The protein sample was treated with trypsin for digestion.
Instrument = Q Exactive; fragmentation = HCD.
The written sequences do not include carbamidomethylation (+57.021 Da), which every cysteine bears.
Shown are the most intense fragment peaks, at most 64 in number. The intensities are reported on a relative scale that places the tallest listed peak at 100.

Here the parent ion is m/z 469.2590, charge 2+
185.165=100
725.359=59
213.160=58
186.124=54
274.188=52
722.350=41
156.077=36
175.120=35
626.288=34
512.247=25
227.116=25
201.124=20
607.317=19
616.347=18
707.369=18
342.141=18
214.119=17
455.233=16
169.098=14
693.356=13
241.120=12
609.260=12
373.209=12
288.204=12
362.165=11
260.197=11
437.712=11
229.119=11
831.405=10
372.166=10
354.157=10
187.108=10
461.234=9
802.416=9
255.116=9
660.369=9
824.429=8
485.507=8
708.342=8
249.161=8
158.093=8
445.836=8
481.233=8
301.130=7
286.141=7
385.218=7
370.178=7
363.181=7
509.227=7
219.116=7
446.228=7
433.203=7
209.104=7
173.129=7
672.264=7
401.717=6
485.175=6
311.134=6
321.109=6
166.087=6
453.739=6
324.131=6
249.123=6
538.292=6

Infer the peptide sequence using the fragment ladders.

Taking the precursor at m/z 469.2590 with its charge of 2+, we get a neutral mass of 936.503 Da.

Here is the y series, read from the C-terminus and starting from water plus a proton (19.018):
y1 156.077: +137.059 = H
y2 227.116: +71.039 = A
y3 342.141: +115.025 = D
y4 455.233: +113.092 = L/I
y5 512.247: +57.014 = G
y6 626.288: +114.041 = N
y7 725.359: +99.071 = V
y8 824.429: +99.070 = V
Delta mass, final y ion to intact peptide (MH+): 113.08 = L/I

LVVNGLDAH matches; calculated mass 936.503 Da. Note that the steps do not separate L from I.

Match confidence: confident, 99%
Peak assignments:
185.165,a2
725.359,y7
213.160,b2
156.077,y1
626.288,y6
512.247,y5
227.116,y2
342.141,y3
455.233,y4
609.260,y6-NH3
824.429,y8
708.342,y7-NH3
286.141,int GLD
363.181,y7^2
209.104,y2-H2O
324.131,y3-H2O